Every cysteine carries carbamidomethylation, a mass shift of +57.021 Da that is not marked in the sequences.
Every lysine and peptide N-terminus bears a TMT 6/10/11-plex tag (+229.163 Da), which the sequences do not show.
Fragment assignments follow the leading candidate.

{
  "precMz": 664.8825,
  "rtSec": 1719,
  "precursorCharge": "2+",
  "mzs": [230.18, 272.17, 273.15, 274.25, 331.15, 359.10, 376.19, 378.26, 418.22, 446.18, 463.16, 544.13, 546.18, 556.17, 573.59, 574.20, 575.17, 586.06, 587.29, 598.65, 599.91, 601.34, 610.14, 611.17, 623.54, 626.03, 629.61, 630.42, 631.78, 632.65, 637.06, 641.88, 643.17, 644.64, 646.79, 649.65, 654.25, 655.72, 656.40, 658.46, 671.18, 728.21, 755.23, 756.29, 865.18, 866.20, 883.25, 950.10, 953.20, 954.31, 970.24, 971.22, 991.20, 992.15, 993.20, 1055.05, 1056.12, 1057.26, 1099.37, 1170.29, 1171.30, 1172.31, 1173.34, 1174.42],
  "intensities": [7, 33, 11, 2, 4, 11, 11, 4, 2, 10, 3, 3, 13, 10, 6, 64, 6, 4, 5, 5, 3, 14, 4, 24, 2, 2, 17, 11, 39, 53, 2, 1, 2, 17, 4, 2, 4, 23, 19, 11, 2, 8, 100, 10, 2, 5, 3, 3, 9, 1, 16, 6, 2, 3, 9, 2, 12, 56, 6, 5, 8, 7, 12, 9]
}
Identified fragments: 376.19 is y1 +K, 601.34 is y3 +PQ, 658.46 is y4 +G, 755.23 is y5 +P, 378.26 is y5 2+, 359.10 is b1 +E, 446.18 is b2 +S, 574.20 is b3 +Q, 671.18 is b4 +P, 728.21 is b5 +G, 556.17 is b3-H2O, 654.25 is b4-NH3, 331.15 is a1, 418.22 is a2, 546.18 is a3, 655.72 is parent-H2O 2+, 575.17 is b3 iso1, 756.29 is y5 iso1
Suggested sequence: ESQPGPQK (confident, 99%)
Monoisotopic mass: 1327.7502 Da
Mass error: +0.2 ppm
Bond coverage: 6 of 7
Species: Mus musculus
Order not shown by the fragments: P6-Q7

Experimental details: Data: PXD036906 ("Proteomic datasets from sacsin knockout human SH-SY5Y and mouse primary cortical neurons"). The biological material was derived from Mus musculus. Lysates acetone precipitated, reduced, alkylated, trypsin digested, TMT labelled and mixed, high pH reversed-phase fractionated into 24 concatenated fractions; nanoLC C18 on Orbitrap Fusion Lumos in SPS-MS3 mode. The digestion used trypsin. Method used for fragmentation: CID. Fragment m/z values are accurate only to about 0.5.